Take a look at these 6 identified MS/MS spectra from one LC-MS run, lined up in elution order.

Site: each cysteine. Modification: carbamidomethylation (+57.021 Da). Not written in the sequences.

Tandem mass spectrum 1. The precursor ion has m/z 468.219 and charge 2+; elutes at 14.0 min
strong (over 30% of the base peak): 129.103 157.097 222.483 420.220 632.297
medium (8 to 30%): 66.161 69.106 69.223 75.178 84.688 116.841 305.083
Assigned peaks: {"y4": 420.220, "y6 +PD": 632.297, "b2 +GV": 157.097, "a2": 129.103}
Leading candidate: GVM[Oxidation]PDGTSR - good
Theoretical neutral mass: 934.4178 Da; Intensity explained: 64%; Protein match: S-(hydroxymethyl)glutathione dehydrogenase (SMACR_06557, A0A8S8ZYN4); Species: Sordaria macrospora

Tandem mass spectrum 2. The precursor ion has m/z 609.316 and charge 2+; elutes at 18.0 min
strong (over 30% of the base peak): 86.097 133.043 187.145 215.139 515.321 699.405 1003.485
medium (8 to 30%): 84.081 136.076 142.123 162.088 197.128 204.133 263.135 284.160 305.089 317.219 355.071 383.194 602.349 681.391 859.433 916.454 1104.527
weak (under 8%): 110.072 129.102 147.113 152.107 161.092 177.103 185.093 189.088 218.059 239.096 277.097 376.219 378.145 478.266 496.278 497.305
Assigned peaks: {"y1 +K": 147.113, "y2 +G": 204.133, "y3 +L": 317.219, "y5 +PT": 515.321, "y6 +S": 602.349, "y7 +P": 699.405, "y8 +C": 859.433, "y9 +G": 916.454, "y10 +S": 1003.485, "y11 +T": 1104.527, "b2 +IT": 215.139, "y1-H2O": 129.102, "y5-H2O": 497.305, "y7-H2O": 681.391, "b2-H2O": 197.128, "b3-H2O": 284.160, "a2": 187.145, "int. TS-CO": 161.092, "int. PS": 185.093, "int. TS": 189.088, "int. GC": 218.059, "int. SGC": 305.089, "int. PSPT": 383.194, "int. PSPTL": 496.278, "immonium K-NH3": 84.081, "immonium L/I": 86.097, "immonium C(cam)": 133.043}
Leading candidate: ITSGCPSPTLGK - firm
Theoretical neutral mass: 1216.6122 Da; Intensity explained: 84%; Protein match: Aminomethyltransferase (SMACR_04291, A0A8S9A1M3); Species: Sordaria macrospora

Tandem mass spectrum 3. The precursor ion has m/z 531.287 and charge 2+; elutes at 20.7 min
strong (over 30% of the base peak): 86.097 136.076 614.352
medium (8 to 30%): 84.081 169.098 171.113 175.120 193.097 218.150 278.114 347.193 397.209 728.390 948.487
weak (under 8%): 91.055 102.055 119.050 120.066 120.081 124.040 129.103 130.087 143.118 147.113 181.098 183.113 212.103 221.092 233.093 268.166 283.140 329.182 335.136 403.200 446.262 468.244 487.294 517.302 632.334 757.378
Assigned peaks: {"y1 +K": 147.113, "y2 +A": 218.150, "y3 +E": 347.193, "y4 +V": 446.262, "y5 +A": 517.302, "y6 +P": 614.352, "y7 +N": 728.390, "y9 +GY": 948.487, "b2 +LG": 171.113, "y1-H2O": 129.103, "y1-NH3": 130.087, "y3-H2O": 329.182, "a2": 143.118, "int. PA": 169.098, "int. GY-CO": 193.097, "int. NP": 212.103, "int. GY": 221.092, "int. PAV": 268.166, "int. YN": 278.114, "int. NPA": 283.140, "int. GYN": 335.136, "int. PAVE": 397.209, "int. PAVEA": 468.244, "immonium K-NH3": 84.081, "immonium L/I": 86.097, "immonium E": 102.055, "immonium Y": 136.076}
Leading candidate: LGYNPAVEAK - firm
Theoretical neutral mass: 1060.5553 Da; Intensity explained: 89%; Protein match: propanoyl-CoA C-acyltransferase (SMACR_08249, A0A8S8ZMG0); Species: Sordaria macrospora

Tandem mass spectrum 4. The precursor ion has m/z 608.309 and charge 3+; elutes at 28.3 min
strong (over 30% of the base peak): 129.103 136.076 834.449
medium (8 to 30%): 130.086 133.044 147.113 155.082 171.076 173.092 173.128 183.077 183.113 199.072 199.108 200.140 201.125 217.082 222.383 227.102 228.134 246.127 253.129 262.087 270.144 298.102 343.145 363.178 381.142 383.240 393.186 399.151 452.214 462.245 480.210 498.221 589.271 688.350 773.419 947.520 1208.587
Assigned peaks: {"y1 +K": 147.113, "y3 +HV": 383.240, "y7": 834.449, "y8 +L": 947.520, "y10 +TC": 1208.587, "y1-H2O": 129.103, "y1-NH3": 130.086, "b2-H2O": 183.077, "b3-H2O": 298.102, "b4-H2O": 399.151, "b5-H2O": 498.221, "a2": 173.092, "int. PQH": 363.178, "int. PEPQ": 452.214, "int. PQHV": 462.245, "int. PEPQH": 589.271, "immonium C(cam)": 133.044}
Leading candidate: EADTVVTCLPEPQHVK - good
Theoretical neutral mass: 1821.8931 Da; Intensity explained: 50%; Protein match: 3-hydroxyisobutyrate dehydrogenase (SMACR_04681, A0A8S8ZUH6); Species: Sordaria macrospora

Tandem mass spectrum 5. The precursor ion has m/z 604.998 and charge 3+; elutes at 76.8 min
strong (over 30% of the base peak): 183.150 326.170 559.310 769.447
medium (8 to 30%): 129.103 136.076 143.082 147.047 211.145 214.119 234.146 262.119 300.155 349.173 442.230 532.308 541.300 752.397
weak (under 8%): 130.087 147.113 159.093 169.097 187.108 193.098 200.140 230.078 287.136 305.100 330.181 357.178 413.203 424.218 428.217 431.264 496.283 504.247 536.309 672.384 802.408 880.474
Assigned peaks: {"y1 +K": 147.113, "y2 +S": 234.146, "y3 +D": 349.173, "y5 +PL": 559.310, "y7 +PL": 769.447, "b2 +AA": 143.082, "b3 +A": 214.119, "b5 +LD": 442.230, "b6 +V": 541.300, "b8 +FN": 802.408, "y1-H2O": 129.103, "y1-NH3": 130.087, "y8-H2O": 880.474, "b5-H2O": 424.218, "int. PL-CO": 183.150, "int. PL": 211.145, "int. FN": 262.119, "int. ALD": 300.155, "int. PLD": 326.170, "int. NLE": 357.178, "int. PLDS": 413.203, "int. FNLE": 504.247, "int. PLPLD": 536.309}
Leading candidate: AAALDVFNLEPLPLDSK - firm
Theoretical neutral mass: 1811.9669 Da; Intensity explained: 79%; Protein match: D-3-phosphoglycerate dehydrogenase (SMACR_01573, A0A8S9A2F5); Species: Sordaria macrospora

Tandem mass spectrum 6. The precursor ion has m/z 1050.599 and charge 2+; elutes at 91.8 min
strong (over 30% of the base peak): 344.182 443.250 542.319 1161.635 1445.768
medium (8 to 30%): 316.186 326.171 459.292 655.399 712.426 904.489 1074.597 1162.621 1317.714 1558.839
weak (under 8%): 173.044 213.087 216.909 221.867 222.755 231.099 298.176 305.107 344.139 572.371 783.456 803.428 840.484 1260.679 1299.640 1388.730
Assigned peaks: {"y4": 459.292, "y5 +L": 572.371, "y7 +CA": 803.428, "y8 +T": 904.489, "y10 +GL": 1074.597, "y11 +S": 1161.635, "y12 +V": 1260.679, "y13 +G": 1317.714, "y14 +A": 1388.730, "y15 +G": 1445.768, "y16 +I": 1558.839, "b2 +[Acetyl]-ST": 231.099, "b3 +I": 344.182, "b4 +V": 443.250, "b5 +V": 542.319, "b6 +I": 655.399, "b7 +G": 712.426, "b8 +A": 783.456, "b9 +G": 840.484, "b2-H2O": 213.087, "b3-H2O": 326.171, "a3": 316.186}
Leading candidate: [Acetyl]-STIVVIGAGVSGLTCALQLAK - firm
Theoretical neutral mass: 2099.1660 Da; Intensity explained: 93%; Protein match: FAD dependent oxidoreductase domain-containing protein (SMACR_04682, A0A8S8ZVG6); Species: Sordaria macrospora

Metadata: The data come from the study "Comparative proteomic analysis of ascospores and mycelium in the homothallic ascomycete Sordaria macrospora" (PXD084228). organism=Sordaria macrospora. Mycelium (liquid SWG, 4 days) or ascospores (solid SWG, 9-12 days) ground in liquid nitrogen, lysed; 12% SDS-PAGE lanes cut into 6 slices, in-gel digestion, C18 STAGE tips; nanoLC C18 on Q Exactive HF, data-dependent top-10 HCD. Experimental condition: genotype: wild type; medium: SWG medium. Digestion enzyme: trypsin. MS instrument: Q Exactive HF | fragmentation: HCD.